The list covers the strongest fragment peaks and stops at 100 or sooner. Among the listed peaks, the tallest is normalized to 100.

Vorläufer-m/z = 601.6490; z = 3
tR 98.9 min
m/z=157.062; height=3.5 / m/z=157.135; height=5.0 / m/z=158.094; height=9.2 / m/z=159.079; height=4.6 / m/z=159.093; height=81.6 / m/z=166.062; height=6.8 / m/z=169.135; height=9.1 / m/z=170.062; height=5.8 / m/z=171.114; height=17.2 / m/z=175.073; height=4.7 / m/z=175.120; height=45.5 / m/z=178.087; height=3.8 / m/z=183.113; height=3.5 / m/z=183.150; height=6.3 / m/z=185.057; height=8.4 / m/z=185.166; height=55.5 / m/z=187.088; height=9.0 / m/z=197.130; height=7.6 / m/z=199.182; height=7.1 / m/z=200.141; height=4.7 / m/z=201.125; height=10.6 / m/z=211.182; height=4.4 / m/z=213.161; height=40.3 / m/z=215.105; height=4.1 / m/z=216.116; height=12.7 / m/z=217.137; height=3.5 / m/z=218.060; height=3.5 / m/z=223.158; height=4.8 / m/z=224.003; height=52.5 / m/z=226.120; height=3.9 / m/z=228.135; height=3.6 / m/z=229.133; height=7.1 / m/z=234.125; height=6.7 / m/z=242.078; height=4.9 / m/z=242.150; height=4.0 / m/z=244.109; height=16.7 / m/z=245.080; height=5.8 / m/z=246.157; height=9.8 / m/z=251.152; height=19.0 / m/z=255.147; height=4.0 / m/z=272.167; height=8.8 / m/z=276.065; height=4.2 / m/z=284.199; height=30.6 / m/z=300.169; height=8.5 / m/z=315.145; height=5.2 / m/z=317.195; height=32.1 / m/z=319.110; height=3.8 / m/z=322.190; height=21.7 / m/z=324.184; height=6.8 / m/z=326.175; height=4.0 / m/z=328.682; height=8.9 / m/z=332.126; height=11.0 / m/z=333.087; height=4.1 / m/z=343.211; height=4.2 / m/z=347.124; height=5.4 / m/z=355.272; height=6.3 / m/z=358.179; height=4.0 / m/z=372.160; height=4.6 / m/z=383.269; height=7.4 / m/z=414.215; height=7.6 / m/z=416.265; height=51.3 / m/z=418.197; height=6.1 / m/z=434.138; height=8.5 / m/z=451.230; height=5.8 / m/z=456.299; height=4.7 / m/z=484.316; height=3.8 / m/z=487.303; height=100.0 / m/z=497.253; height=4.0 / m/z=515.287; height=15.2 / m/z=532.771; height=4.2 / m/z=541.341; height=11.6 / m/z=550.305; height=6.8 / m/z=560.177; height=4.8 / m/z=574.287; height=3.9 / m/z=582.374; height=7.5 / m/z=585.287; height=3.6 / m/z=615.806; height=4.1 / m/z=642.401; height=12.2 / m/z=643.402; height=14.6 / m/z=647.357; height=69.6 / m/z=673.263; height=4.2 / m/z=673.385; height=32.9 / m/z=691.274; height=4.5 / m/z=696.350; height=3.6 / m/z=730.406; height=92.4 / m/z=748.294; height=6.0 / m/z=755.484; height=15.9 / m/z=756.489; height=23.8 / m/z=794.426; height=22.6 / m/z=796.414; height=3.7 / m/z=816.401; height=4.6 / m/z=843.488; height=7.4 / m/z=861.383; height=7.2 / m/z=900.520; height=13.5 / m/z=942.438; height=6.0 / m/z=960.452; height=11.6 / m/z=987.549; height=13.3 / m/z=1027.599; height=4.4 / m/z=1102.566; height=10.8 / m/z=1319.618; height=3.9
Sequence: LVAVTGC[Carbamidomethyl]DSGLGWAVAAR, probability 0.99
Chemical formula: C78H127N23O24S | Monoisotopic mass: 1801.9145 Da | Precursor error: +5.9 ppm | Explained intensity: 61% | Cleavages seen: 16 of 17 | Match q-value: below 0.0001 | Source protein: Short-chain dehydrogenase/reductase (BmSDR1, D4Q9I1) | Position in protein: 6-23 | Protein's organism: Bombyx mori | Neutral mass: 1801.925 Da
Peak annotations:
487.303 → y5
730.406 → y7
159.093 → Imm-W
185.166 → a2
416.265 → y4
175.120 → y1
213.161 → b2
673.385 → y6
317.195 → y3
284.199 → b3
171.114 → int. VA
244.109 → int. GW
900.520 → y9
987.549 → y10
216.116 → int. GW-CO
541.341 → b6
960.452 → b10
1102.566 → y11
201.125 → int. VT
246.157 → y2
158.094 → y1-NH3
328.682 → y6-NH3^2
434.138 → int. TGC[Carbamidomethyl]D
300.169 → y3-NH3
414.215 → int. GLGW
843.488 → y8
383.269 → b4
229.133 → y2-NH3
355.272 → a4
942.438 → b10-H2O
315.145 → int. GWA
816.401 → b8
159.079 → int. TG
276.065 → int. C[Carbamidomethyl]D
333.087 → int. GC[Carbamidomethyl]D
242.150 → int. AVA
1319.618 → y13
484.316 → b5
319.110 → int. TGC[Carbamidomethyl]
228.135 → int. GLG
183.113 → int. VT-H2O
218.060 → int. GC[Carbamidomethyl]

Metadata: Source species: Bombyx mori. Conditions of this sample: material: whole animal; time: egg, freshly laid (white); stage: egg. The peptides result from digestion with trypsin. The fragmentation method was HCD, and the measurements were made on Orbitrap Exploris 480.